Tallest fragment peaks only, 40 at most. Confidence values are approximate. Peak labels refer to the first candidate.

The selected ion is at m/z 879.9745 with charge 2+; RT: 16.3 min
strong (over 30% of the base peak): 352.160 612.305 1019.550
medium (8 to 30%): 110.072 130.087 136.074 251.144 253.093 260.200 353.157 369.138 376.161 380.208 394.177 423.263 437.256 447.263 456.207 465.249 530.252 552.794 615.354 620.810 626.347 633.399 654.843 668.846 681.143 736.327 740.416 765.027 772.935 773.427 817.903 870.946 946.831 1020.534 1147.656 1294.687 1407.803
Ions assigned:
m/z 260.200: y2 +LK
m/z 423.263: y3 +Y
m/z 633.399: y5 +PL
m/z 1019.550: y9
m/z 1147.656: y10 +K
m/z 1294.687: y11 +F
m/z 1407.803: y12 +L
m/z 772.935: y13²⁺ +H
m/z 352.160: b3 +VDH
m/z 465.249: b4 +L
m/z 612.305: b5 +F
m/z 740.416: b6 +K
m/z 668.846: b12²⁺
m/z 130.087: y1-NH3
m/z 437.256: a4
m/z 253.093: int. DH
m/z 110.072: imm(H)
m/z 136.074: imm(Y)
m/z 353.157: b3 isotope
m/z 773.427: y13²⁺ isotope
Candidates:
1. VDHLFKPDSSPLYLK (99%)
Modifications: none
Calculated mass: 1757.9352 Da
Explained intensity: 61%
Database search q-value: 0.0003
Source protein: acid phosphatase (100577516, A0A7M7GUP2)
Location: 153-167
Residues the ladder does not order: V1-D2, P7-S10, P11-L12, L14-K15

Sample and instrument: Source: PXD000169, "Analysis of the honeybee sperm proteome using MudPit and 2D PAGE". Organism of origin: Apis mellifera. Conditions of this sample: material: sperm; time: adult male, 2-3 weeks after emergence; method: MudPIT, strong cation exchange then C18, Agilent QTOF. Proteins were subjected to digestion with trypsin.